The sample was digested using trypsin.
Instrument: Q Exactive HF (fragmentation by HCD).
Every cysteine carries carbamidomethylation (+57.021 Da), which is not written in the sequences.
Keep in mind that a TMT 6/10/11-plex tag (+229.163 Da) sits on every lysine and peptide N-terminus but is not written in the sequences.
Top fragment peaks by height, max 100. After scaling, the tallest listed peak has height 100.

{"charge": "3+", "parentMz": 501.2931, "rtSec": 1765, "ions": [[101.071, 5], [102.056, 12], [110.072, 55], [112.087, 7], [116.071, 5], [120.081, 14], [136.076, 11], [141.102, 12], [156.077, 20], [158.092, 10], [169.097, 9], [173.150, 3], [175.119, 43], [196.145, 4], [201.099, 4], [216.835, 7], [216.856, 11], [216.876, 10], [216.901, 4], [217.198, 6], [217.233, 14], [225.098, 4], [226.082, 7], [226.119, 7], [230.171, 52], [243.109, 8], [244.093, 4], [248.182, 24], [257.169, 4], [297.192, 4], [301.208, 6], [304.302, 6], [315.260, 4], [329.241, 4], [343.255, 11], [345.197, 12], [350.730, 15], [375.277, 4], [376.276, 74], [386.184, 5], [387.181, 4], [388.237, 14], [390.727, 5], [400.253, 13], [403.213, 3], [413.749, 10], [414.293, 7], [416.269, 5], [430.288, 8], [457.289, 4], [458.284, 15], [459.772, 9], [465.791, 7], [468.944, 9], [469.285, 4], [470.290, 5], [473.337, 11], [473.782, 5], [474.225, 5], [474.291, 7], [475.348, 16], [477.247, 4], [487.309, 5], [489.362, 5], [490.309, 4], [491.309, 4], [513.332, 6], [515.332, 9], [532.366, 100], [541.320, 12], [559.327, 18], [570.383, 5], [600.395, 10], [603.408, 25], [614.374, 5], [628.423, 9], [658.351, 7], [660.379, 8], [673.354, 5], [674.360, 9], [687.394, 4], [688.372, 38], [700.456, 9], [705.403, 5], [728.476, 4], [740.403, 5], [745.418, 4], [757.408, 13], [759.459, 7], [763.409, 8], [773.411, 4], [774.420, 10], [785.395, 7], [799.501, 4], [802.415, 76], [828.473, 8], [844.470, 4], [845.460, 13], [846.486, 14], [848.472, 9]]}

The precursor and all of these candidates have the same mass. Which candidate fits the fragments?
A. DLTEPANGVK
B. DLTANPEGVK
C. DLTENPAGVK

The answer is C, DLTENPAGVK. How many b and y ions does each candidate match? 7 for A, 6 for B and 11 for C.

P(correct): 0.99
Annotation: {"532.37": "y3", "802.42": "b5", "376.28": "y1", "230.17": "intact tag", "688.37": "b4", "603.41": "y4", "559.33": "b3", "475.35": "y2", "458.28": "b2", "350.73": "y5²⁺", "345.20": "b1", "102.06": "imm E", "541.32": "b3-H2O", "774.42": "a5", "700.46": "y5", "430.29": "a2", "660.38": "a4", "785.40": "b5-NH3", "226.12": "PAG internal"}